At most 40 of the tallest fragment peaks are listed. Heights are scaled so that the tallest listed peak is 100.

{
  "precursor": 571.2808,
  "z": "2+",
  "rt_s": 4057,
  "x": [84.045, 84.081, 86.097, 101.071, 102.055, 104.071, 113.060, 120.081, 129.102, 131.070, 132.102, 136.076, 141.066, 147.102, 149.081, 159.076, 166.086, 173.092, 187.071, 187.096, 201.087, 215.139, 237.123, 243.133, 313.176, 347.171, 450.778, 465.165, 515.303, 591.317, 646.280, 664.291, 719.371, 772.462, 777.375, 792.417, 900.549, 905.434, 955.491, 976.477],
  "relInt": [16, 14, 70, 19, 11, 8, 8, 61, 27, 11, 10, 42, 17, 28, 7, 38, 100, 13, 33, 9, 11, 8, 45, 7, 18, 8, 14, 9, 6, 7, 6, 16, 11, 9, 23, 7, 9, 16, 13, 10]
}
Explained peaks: {"y1 +F": 166.09, "y2 +A": 237.12, "y7": 792.42, "y8 +Y": 955.49, "b2 +GE": 187.07, "b4 +YD": 465.17, "b6 +KA": 664.29, "b7 +I": 777.38, "b8 +Q": 905.43, "b9 +A": 976.48, "y3-H2O": 347.17, "b6-H2O": 646.28, "a2": 159.08, "imm(E-H2O)": 84.05, "imm(K-NH3)": 84.08, "imm(L/I)": 86.10, "imm(Q)": 101.07, "imm(E)": 102.06, "imm(F)": 120.08, "imm(Y)": 136.08}
Possible sequences:
1. GEYDKAIQAF | almost certain, 99%
PTMs: none | Formula: C52H76N12O17 | Monoisotopic mass: 1140.5451 Da | Share of listed intensity explained: 70% | Bond coverage: 7 of 9 | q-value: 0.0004 | Source protein: Superkiller complex protein 3 (SKIC3, Q6PGP7) | Position in protein: 1034-1043 | Taxon: Homo sapiens

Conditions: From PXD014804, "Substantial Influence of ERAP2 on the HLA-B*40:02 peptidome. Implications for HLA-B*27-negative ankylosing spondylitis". Species: Homo sapiens. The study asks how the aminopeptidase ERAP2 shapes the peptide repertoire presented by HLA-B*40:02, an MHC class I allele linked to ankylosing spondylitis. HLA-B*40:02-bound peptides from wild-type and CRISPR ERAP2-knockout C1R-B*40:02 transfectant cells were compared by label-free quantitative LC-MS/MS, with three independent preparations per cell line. Sample conditions: strain: HMy2.C1R transfected with HLA-B*40:02; material: B lymphoblastoid cells; extract: HLA class I-bound peptides (W6/32 immunoaffinity, acid elution). Protease: none. Fragmentation: HCD; instrument: Q Exactive.